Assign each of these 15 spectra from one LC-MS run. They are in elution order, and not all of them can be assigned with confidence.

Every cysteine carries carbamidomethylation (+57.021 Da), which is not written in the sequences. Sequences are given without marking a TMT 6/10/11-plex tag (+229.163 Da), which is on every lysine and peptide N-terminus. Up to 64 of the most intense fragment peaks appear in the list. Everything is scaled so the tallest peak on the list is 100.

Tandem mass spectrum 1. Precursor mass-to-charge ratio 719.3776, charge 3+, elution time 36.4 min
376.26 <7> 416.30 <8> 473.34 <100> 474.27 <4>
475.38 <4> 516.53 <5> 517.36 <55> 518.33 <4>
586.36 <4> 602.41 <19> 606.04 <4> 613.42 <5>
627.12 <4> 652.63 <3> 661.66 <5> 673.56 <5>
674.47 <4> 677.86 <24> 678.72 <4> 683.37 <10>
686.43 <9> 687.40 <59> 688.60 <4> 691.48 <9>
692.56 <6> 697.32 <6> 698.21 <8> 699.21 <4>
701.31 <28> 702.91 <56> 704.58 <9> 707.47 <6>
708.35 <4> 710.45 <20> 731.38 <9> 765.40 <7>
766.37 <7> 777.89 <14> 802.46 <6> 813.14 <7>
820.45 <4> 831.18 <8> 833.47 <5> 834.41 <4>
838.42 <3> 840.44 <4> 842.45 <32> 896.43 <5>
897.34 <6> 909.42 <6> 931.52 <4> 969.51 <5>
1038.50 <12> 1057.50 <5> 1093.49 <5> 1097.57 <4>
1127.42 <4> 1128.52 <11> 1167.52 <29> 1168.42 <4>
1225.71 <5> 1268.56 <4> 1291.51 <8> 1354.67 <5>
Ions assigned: 376.26 -> y1 +K, 473.34 -> y2 +P, 602.41 -> y3 +E, 731.38 -> y4 +E, 802.46 -> y5 +A, 931.52 -> y6 +E, 820.45 -> y12^2+, 416.30 -> b2 +SV, 517.36 -> b3 +T, 840.44 -> b6 +PPE, 969.51 -> b7 +E, 1097.57 -> b8 +Q, 1225.71 -> b9 +Q, 613.42 -> b9^2+, 1354.67 -> b10 +E, 677.86 -> b10^2+, 777.89 -> b12^2+ +AE, 842.45 -> b13^2+ +E, 704.58 -> b11-H2O^2+, 683.37 -> a5, 474.27 -> y2 13C, 518.33 -> b3 13C
Top hit: SVTPPEEQQEAEEPK
Conf.: 99%

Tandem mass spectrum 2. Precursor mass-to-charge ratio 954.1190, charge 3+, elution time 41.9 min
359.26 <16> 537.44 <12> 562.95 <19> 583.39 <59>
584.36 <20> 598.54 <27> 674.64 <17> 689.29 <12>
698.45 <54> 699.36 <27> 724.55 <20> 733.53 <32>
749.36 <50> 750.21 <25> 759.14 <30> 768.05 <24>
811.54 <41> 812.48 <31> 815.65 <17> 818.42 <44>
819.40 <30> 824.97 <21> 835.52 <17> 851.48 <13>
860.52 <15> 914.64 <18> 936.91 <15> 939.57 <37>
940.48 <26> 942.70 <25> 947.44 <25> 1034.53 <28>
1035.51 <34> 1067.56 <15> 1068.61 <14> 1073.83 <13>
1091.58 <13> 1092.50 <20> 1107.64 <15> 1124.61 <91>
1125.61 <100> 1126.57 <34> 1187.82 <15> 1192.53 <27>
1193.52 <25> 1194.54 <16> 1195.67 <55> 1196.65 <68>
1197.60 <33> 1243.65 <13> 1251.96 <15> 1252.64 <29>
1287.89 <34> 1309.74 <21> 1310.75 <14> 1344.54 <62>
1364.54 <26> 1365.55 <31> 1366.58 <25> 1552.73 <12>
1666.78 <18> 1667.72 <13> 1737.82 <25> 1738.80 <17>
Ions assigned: 583.39 -> y5, 698.45 -> y6 +D, 811.54 -> y7 +L, 939.57 -> y8 +Q, 1067.56 -> y9 +Q, 1124.61 -> y10 +G, 562.95 -> y10^2+, 1195.67 -> y11 +A, 598.54 -> y11^2+, 749.36 -> y14^2+ +TSL, 689.29 -> b4, 818.42 -> b5 +E, 947.44 -> b6 +E, 1034.53 -> b7 +S, 1091.58 -> b8 +G, 1192.53 -> b9 +T, 1364.54 -> b11 +GD, 733.53 -> b12^2+ +T, 1552.73 -> b13 +S, 1107.64 -> y10-NH3, 724.55 -> b12-H2O^2+, 768.05 -> b13-H2O^2+, 359.26 -> y3 or b1, 1251.96 -> y24^2+ or b22^2+, 699.36 -> y6 13C, 819.40 -> b5 13C, 940.48 -> y8 13C, 1193.52 -> b9 13C
Top hit: EENSEESGTGDTSLAGQQLDSHALR
Conf.: 99%

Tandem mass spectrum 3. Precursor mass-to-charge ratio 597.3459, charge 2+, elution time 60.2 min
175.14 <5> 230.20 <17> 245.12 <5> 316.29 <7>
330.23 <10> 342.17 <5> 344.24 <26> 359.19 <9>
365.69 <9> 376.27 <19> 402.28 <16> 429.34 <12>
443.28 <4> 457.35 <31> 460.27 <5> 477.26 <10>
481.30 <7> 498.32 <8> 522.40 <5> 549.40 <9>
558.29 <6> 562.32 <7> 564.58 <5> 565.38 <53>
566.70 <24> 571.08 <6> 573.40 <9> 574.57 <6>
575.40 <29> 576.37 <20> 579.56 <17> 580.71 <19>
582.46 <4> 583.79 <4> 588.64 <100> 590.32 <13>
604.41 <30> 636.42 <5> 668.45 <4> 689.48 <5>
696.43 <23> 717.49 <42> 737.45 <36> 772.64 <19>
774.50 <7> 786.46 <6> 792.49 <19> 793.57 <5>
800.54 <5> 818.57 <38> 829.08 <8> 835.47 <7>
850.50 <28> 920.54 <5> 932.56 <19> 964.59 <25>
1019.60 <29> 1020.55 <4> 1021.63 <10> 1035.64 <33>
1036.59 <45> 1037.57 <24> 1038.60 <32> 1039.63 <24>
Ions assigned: 175.14 -> y1 +R, 376.27 -> y3 +NS, 477.26 -> y4 +T, 590.32 -> y5 +L, 737.45 -> y6 +F, 850.50 -> y7 +L, 344.24 -> b1 +N, 457.35 -> b2 +L, 604.41 -> b3 +F, 717.49 -> b4 +L, 818.57 -> b5 +T, 932.56 -> b6 +N, 1019.60 -> b7 +S, 245.12 -> y2-NH3, 359.19 -> y3-NH3, 460.27 -> y4-NH3, 230.20 -> y4-H2O^2+, 573.40 -> y5-NH3, 800.54 -> b5-H2O, 316.29 -> a1, 429.34 -> a2, 689.48 -> a4, 588.64 -> parent-H2O^2+, 1020.55 -> b7 13C
Top hit: NLFLTNSR
Conf.: 99%

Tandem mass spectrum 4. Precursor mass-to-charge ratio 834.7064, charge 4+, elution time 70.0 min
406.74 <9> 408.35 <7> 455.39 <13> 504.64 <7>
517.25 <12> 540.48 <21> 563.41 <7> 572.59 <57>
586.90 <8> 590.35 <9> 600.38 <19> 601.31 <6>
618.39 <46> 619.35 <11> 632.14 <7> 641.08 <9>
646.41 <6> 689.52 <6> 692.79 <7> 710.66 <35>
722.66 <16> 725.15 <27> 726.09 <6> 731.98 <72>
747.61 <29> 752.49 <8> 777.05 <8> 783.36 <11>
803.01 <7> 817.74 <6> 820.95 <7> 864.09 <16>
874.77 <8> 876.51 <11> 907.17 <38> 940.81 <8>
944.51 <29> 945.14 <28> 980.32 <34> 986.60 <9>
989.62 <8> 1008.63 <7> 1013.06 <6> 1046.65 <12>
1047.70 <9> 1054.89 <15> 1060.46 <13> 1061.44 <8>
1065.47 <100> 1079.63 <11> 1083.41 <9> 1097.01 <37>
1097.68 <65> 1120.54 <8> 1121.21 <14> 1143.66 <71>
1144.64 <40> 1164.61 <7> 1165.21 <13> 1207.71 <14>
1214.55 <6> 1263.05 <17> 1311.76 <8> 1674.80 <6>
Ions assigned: 646.41 -> y5, 747.61 -> y6 +T, 876.51 -> y7 +E, 989.62 -> y8 +L, 1046.65 -> y9 +G, 1143.66 -> y10 +P, 572.59 -> y10^2+, 641.08 -> y11^2+ +H, 689.52 -> y12^2+ +P, 725.15 -> y13^2+ +A, 1674.80 -> y15 +PE, 1065.47 -> y17^2+ +PK, 710.66 -> y17^3+, 1164.61 -> y19^2+ +AQ, 777.05 -> y19^3+, 1214.55 -> y20^2+ +V, 1263.05 -> y21^2+ +P, 874.77 -> y22^3+ +P, 907.17 -> y23^3+ +P, 940.81 -> y24^3+ +T, 517.25 -> b3 +ASE, 618.39 -> b4 +T, 406.74 -> b6^2+ +PP, 455.39 -> b7^2+ +P, 1008.63 -> b8 +V, 1079.63 -> b9 +A, 540.48 -> b9^2+, 1207.71 -> b10 +Q, 944.51 -> b14^2+, 980.32 -> b15^2+ +A, 1097.01 -> b17^2+ +PH, 731.98 -> b17^3+, 783.36 -> b19^3+ +PG, 820.95 -> b20^3+ +L, 864.09 -> b21^3+ +E, 1054.89 -> b26^3+, 600.38 -> b4-H2O, 590.35 -> a4, 601.31 -> b4-H2O 13C, 619.35 -> b4 13C, 1047.70 -> y9 13C, 1144.64 -> y10 13C
Top hit: ASETPPPVAQPKPEAPHPGLETTLQER
Conf.: 99%

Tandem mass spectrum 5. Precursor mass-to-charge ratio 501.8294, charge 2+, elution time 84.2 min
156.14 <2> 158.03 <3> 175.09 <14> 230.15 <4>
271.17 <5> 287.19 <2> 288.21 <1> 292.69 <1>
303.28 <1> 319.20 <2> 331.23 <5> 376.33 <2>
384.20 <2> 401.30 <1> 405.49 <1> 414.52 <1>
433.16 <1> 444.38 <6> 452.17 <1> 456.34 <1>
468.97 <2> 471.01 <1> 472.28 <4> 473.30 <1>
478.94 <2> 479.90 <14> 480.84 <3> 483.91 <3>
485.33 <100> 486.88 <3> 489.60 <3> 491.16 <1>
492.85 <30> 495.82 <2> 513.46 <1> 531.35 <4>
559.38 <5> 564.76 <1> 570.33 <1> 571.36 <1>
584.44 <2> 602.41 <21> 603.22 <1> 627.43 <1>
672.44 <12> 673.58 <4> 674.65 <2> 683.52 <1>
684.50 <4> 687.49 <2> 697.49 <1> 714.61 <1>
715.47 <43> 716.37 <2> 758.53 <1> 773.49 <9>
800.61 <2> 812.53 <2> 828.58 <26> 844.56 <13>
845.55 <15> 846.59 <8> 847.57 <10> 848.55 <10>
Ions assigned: 175.09 -> y1 +R, 472.28 -> y4 +AIL, 559.38 -> y5 +S, 672.44 -> y6 +L, 331.23 -> b1 +T, 444.38 -> b2 +L, 531.35 -> b3 +S, 602.41 -> b4 +A, 715.47 -> b5 +I, 828.58 -> b6 +L, 158.03 -> y1-NH3, 687.49 -> a5, 492.85 -> parent-H2O^2+, 473.30 -> y4 13C, 603.22 -> b4 13C, 673.58 -> y6 13C, 716.37 -> b5 13C
Top hit: TLSAILR
Conf.: 99%

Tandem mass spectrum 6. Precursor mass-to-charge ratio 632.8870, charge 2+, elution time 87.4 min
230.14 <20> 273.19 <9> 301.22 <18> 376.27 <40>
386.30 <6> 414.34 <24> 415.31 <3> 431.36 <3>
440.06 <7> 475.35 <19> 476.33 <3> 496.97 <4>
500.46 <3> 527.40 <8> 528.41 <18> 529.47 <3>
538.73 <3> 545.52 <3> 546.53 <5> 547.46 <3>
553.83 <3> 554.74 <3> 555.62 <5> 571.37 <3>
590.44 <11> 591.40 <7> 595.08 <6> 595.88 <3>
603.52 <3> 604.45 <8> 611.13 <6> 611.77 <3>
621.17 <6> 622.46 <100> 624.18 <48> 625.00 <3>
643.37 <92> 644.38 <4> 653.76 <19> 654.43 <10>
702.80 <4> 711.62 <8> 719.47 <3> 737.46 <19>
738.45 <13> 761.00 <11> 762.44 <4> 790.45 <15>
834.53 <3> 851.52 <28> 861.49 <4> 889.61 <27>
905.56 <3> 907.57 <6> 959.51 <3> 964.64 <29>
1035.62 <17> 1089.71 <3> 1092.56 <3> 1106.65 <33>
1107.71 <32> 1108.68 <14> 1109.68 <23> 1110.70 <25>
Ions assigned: 376.27 -> y1 +K, 475.35 -> y2 +V, 622.46 -> y3 +F, 737.46 -> y4 +D, 851.52 -> y5 +N, 964.64 -> y6 +L, 301.22 -> b1 +A, 414.34 -> b2 +L, 528.41 -> b3 +N, 643.37 -> b4 +D, 790.45 -> b5 +F, 889.61 -> b6 +V, 604.45 -> y3-H2O, 719.47 -> y4-H2O, 834.53 -> y5-NH3, 273.19 -> a1, 386.30 -> a2, 500.46 -> a3, 762.44 -> a5, 861.49 -> a6, 624.18 -> parent-H2O^2+, 415.31 -> b2 13C, 476.33 -> y2 13C, 529.47 -> b3 13C, 644.38 -> b4 13C
Top hit: ALNDFVK
Conf.: 99%

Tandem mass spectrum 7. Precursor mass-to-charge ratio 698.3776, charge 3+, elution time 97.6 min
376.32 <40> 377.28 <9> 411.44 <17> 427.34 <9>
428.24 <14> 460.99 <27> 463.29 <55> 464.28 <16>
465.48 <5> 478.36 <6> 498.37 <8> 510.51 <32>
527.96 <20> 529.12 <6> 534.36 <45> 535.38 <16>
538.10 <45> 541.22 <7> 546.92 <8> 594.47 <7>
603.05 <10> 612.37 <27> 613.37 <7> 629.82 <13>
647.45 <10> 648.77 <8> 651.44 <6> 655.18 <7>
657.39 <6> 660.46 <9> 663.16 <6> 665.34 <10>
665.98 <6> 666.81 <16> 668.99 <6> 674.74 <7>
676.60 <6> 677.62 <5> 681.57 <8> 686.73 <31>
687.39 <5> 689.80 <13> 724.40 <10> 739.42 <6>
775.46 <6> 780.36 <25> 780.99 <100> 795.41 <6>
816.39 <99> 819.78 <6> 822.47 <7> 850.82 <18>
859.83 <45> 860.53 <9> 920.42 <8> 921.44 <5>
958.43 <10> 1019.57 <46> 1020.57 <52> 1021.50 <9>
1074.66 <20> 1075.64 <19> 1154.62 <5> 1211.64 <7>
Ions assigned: 376.32 -> y1 +K, 463.29 -> y2 +S, 534.36 -> y3 +A, 647.45 -> y4 +L, 775.46 -> y5 +Q, 1074.66 -> y8 +PAM, 538.10 -> y8^2+, 411.44 -> b5^2+, 920.42 -> b6 +V, 460.99 -> b6^2+, 1019.57 -> b7 +V, 510.51 -> b7^2+, 594.47 -> b9^2+ +PA, 780.36 -> b12^2+ +MQL, 816.39 -> b13^2+ +A, 859.83 -> b14^2+ +S, 428.24 -> b2-H2O, 657.39 -> b4-NH3, 377.28 -> y1 13C, 464.28 -> y2 13C, 535.38 -> y3 13C, 921.44 -> b6 13C
Top hit: ESNNM[Oxidation]VVPAMQLASK
Conf.: 99%

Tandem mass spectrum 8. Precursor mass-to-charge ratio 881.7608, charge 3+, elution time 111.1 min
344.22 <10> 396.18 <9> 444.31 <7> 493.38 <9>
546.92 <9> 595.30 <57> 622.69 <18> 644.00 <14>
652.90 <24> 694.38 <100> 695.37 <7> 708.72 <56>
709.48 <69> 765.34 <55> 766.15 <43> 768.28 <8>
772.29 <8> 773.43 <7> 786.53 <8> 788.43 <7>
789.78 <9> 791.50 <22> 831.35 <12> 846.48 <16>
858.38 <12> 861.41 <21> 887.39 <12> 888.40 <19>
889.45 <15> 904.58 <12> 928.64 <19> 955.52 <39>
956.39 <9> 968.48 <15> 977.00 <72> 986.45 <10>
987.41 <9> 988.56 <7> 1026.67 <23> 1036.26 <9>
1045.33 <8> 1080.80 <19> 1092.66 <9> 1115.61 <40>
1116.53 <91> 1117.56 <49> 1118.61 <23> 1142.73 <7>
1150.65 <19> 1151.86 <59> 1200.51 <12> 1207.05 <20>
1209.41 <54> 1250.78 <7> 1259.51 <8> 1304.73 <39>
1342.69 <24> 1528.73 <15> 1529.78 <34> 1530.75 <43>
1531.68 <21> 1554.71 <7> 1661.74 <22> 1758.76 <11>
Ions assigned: 344.22 -> y3 +DPL, 1115.61 -> y12, 1529.78 -> y16, 786.53 -> b6, 986.45 -> b8 +EA, 708.72 -> b12^2+, 1528.73 -> b13 +L, 765.34 -> b13^2+, 1150.65 -> b22^2+, 768.28 -> b6-H2O, 968.48 -> b8-H2O, 887.39 -> a7
Top hit: QASAAQEAQEDGLPDTSSAAAADPL
Conf.: 60%

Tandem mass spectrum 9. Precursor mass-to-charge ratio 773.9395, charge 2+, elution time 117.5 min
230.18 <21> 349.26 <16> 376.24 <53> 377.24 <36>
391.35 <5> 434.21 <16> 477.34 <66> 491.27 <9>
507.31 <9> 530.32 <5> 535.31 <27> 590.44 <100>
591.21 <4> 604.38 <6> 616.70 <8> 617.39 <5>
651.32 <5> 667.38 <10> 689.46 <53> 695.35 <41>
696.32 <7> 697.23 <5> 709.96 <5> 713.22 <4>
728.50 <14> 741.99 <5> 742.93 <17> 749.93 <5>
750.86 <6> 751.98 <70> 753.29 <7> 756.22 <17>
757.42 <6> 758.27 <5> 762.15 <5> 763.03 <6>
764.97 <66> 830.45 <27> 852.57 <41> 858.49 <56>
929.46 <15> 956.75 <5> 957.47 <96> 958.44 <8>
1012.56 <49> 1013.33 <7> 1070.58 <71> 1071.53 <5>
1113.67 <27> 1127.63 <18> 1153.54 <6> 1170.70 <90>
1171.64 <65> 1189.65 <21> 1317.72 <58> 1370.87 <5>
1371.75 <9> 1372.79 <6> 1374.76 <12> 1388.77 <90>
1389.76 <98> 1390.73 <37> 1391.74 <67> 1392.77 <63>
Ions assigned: 376.24 -> y1 +K, 477.34 -> y2 +T, 590.44 -> y3 +L, 689.46 -> y4 +V, 852.57 -> y5 +Y, 1012.56 -> y6 +C, 1113.67 -> y7 +T, 1170.70 -> y8 +G, 434.21 -> b2 +FG, 535.31 -> b3 +T, 695.35 -> b4 +C, 858.49 -> b5 +Y, 957.47 -> b6 +V, 1070.58 -> b7 +L, 349.26 -> a1, 507.31 -> a3, 667.38 -> a4, 830.45 -> a5, 929.46 -> a6, 764.97 -> parent-H2O^2+, 696.32 -> b4 13C, 958.44 -> b6 13C, 1071.53 -> b7 13C
Top hit: FGTCYVLTK
Conf.: 99%

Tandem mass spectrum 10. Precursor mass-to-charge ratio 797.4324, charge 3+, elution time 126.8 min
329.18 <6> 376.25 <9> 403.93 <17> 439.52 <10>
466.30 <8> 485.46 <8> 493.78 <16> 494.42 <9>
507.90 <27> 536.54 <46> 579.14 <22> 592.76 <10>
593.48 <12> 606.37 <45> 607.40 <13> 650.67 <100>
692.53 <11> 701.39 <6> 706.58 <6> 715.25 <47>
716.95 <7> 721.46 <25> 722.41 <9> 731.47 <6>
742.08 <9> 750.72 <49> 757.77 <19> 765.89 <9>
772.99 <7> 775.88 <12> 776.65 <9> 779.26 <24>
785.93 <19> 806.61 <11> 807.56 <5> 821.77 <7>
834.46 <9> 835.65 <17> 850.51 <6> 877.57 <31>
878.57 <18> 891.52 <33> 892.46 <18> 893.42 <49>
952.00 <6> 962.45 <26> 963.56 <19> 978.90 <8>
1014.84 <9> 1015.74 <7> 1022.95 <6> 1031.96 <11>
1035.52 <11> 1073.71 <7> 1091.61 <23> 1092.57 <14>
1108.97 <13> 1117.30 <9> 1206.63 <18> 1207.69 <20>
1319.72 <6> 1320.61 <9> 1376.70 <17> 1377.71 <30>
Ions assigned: 606.37 -> y6, 721.46 -> y7 +D, 834.46 -> y8 +I, 891.52 -> y9 +G, 962.45 -> y10 +A, 1091.61 -> y11 +E, 1206.63 -> y12 +D, 1319.72 -> y13 +L, 1376.70 -> y14 +G, 757.77 -> y15^2+ +H, 1031.96 -> y20^2+, 329.18 -> b1 +V, 466.30 -> b2 +H, 692.53 -> b4 +LL, 806.61 -> b5 +N, 403.93 -> b5^2+, 877.57 -> b6 +A, 439.52 -> b6^2+, 507.90 -> b7^2+ +H, 536.54 -> b8^2+ +G, 650.67 -> b10^2+ +LD, 715.25 -> b11^2+ +E, 750.72 -> b12^2+ +A, 779.26 -> b13^2+ +G, 835.65 -> b14^2+ +I, 893.42 -> b15^2+ +D, 978.90 -> b18^2+ +GGG, 1035.52 -> b19^2+ +I, 1108.97 -> b20^2+ +F, 607.40 -> y6 13C, 722.41 -> y7 13C, 807.56 -> b5 13C, 878.57 -> b6 13C, 892.46 -> y9 13C, 963.56 -> y10 13C, 1092.57 -> y11 13C
Top hit: VHLLNAHGLDEAGIDGGGIFR
Conf.: 99%

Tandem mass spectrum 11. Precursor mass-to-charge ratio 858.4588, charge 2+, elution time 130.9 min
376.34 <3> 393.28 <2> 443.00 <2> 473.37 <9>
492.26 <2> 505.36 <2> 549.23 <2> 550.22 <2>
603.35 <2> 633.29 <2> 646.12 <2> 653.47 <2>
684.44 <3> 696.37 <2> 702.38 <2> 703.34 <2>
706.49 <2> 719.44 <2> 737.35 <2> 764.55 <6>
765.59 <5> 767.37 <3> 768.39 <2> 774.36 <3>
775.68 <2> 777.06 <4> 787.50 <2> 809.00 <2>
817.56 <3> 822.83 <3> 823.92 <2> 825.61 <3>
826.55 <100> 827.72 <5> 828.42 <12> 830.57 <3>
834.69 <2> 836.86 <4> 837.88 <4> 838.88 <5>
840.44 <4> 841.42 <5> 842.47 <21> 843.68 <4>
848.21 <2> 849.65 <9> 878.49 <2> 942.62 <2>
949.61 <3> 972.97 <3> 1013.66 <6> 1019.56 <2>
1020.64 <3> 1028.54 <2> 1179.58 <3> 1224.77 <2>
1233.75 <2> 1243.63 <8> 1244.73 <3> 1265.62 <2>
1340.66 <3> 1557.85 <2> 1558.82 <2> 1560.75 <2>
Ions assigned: 376.34 -> y1 +K, 505.36 -> y2 +E, 719.44 -> y4 +TI, 1013.66 -> y6 +FM[Oxidation], 703.34 -> b4, 1340.66 -> b9, 849.65 -> parent-H2O^2+
Top hit: NVEMFM[Oxidation]TIEK
Conf.: 90%

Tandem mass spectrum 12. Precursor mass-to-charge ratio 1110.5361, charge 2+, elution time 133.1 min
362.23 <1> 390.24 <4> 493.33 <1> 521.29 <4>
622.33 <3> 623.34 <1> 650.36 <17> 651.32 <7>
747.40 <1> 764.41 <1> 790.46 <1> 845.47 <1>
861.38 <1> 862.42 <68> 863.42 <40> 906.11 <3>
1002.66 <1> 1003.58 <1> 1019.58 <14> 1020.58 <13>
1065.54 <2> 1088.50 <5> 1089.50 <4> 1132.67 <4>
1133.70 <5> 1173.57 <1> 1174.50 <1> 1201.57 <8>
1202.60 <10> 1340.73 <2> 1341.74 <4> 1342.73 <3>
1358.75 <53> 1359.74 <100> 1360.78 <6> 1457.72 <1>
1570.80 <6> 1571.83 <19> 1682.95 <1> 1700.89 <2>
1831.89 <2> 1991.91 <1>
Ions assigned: 764.41 -> y6, 1019.58 -> y9 +PSA, 1132.67 -> y10 +I, 1358.75 -> y12 +PE, 1570.80 -> y14 +PD, 390.24 -> b1 +C, 521.29 -> b2 +M, 650.36 -> b3 +E, 862.42 -> b5 +PD, 1088.50 -> b7 +PE, 1201.57 -> b8 +I, 1340.73 -> y12-H2O, 1341.74 -> y12-NH3, 1700.89 -> b13-NH3, 362.23 -> a1, 493.33 -> a2, 622.33 -> a3, 651.32 -> b3 13C, 863.42 -> b5 13C, 1342.73 -> y12-NH3 13C
Top hit: CMEPDPEIPSAFNSLQR
Conf.: 99%

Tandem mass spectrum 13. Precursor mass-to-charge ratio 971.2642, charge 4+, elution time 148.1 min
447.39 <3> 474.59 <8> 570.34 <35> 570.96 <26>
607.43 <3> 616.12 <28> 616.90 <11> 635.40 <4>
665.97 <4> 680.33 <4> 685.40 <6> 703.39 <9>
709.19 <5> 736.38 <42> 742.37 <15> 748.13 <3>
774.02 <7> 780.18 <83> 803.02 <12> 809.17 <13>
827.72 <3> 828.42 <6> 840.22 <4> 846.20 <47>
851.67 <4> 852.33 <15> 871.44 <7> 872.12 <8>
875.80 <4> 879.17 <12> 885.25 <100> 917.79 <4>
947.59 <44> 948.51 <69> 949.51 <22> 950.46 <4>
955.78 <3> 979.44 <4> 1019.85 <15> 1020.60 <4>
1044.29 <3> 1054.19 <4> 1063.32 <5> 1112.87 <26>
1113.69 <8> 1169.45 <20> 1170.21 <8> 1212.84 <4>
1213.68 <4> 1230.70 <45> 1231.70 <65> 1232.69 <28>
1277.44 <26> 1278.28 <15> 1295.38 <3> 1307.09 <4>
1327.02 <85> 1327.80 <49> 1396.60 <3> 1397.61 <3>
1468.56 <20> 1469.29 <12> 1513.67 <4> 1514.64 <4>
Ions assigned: 447.39 -> y2 +AK, 635.40 -> y4 +GM, 947.59 -> y7 +PTN, 474.59 -> y7^2+, 1230.70 -> y10 +PSV, 616.12 -> y10^2+, 1295.38 -> y23^2+, 570.34 -> b4, 685.40 -> b5 +D, 748.13 -> b11^2+, 871.44 -> b13^2+ +CS, 1019.85 -> b16^2+ +PAQ, 1063.32 -> b17^2+ +S, 1112.87 -> b18^2+ +V, 1169.45 -> b19^2+ +L, 1277.44 -> b21^2+ +SE, 1327.02 -> b22^2+ +V, 1468.56 -> b25^2+ +PSV, 1213.68 -> y10-NH3, 1054.19 -> b17-H2O^2+
Top hit: VSGPDPKPGSNCSPAQSVLSEVPSVPTNGMAK
Conf.: 99%

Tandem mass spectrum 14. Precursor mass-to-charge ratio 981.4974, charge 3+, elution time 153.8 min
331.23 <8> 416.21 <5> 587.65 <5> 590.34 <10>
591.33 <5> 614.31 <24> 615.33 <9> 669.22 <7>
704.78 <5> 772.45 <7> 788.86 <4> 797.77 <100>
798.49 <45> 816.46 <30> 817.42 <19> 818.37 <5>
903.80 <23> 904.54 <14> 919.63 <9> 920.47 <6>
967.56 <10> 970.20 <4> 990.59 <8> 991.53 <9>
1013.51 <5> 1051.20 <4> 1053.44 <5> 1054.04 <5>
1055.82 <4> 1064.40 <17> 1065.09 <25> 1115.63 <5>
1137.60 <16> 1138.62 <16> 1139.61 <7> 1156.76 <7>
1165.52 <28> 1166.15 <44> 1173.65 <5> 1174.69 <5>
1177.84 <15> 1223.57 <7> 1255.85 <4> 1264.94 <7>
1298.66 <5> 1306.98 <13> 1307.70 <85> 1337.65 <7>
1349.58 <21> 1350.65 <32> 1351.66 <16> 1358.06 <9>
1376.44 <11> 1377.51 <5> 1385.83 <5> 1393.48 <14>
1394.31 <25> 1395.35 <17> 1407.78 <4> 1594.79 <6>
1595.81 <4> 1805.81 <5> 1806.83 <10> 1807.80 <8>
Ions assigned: 416.21 -> y4, 590.34 -> y6 +SS, 816.46 -> y8 +PE, 1173.65 -> y9 +K, 1407.78 -> y11 +AY, 797.77 -> y12^2+ +W, 1805.81 -> y14 +PD, 903.80 -> y14^2+, 1165.52 -> y19^2+, 1306.98 -> y22^2+ +PAD, 331.23 -> b1 +T, 614.31 -> b4 +PAD, 772.45 -> b6 +TG, 919.63 -> b7 +F, 990.59 -> b8 +A, 1137.60 -> b9 +F, 1349.58 -> b11 +PD, 1064.40 -> b15^2+, 798.49 -> y8-H2O, 615.33 -> b4 13C, 817.42 -> y8 13C, 920.47 -> b7 13C, 1174.69 -> y9 13C
Top hit: TPADTGFAFPDWAYKPESSPGSR
Conf.: 99%

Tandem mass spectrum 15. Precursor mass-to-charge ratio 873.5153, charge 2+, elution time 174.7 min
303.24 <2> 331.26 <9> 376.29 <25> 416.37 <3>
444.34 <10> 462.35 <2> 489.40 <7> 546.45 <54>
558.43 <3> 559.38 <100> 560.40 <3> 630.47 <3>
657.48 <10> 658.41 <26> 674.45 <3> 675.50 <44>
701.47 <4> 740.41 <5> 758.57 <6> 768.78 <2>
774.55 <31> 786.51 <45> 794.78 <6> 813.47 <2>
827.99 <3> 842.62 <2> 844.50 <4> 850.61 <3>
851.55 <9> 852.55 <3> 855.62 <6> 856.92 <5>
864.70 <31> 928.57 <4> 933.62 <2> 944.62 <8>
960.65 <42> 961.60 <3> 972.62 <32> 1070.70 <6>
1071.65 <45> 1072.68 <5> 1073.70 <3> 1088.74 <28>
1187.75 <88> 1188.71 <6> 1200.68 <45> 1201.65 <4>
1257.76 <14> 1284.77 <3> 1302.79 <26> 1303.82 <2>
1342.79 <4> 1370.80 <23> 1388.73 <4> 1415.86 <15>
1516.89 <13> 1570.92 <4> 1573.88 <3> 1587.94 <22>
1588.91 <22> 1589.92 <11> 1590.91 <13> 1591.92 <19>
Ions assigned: 376.29 -> y1 +K, 489.40 -> y2 +L, 546.45 -> y3 +G, 675.50 -> y4 +E, 774.55 -> y5 +V, 960.65 -> y6 +W, 1088.74 -> y7 +Q, 1187.75 -> y8 +V, 1302.79 -> y9 +D, 1415.86 -> y10 +L, 331.26 -> b1 +T, 444.34 -> b2 +L, 559.38 -> b3 +D, 658.41 -> b4 +V, 786.51 -> b5 +Q, 972.62 -> b6 +W, 1071.65 -> b7 +V, 1200.68 -> b8 +E, 1257.76 -> b9 +G, 1370.80 -> b10 +L, 657.48 -> y4-H2O, 1070.70 -> y7-H2O, 1284.77 -> y9-H2O, 303.24 -> a1, 416.37 -> a2, 630.47 -> a4, 758.57 -> a5, 944.62 -> a6, 1342.79 -> a10, 864.70 -> parent-H2O^2+, 560.40 -> b3 13C, 961.60 -> y6 13C, 1072.68 -> b7 13C, 1188.71 -> y8 13C, 1201.65 -> b8 13C, 1303.82 -> y9 13C
Top hit: TLDVQWVEGLK
Conf.: 99%

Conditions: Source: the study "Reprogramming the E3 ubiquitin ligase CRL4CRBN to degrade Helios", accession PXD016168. Derived from Homo sapiens. Sample conditions: run type: fraction series; strain: Jurkat; material: cells; health: T-cell acute lymphoblastic leukemia cell line; time: 4 hours; tmt channels: vehicle (DMSO) x3, ALV1 1 µM, ALV2 1 µM; fraction: 9. Enzyme: trypsin. Mass spectrometer: Orbitrap Fusion Lumos. Fragmentation method: CID. Low-resolution MS/MS; allow 0.5 m/z on fragment masses.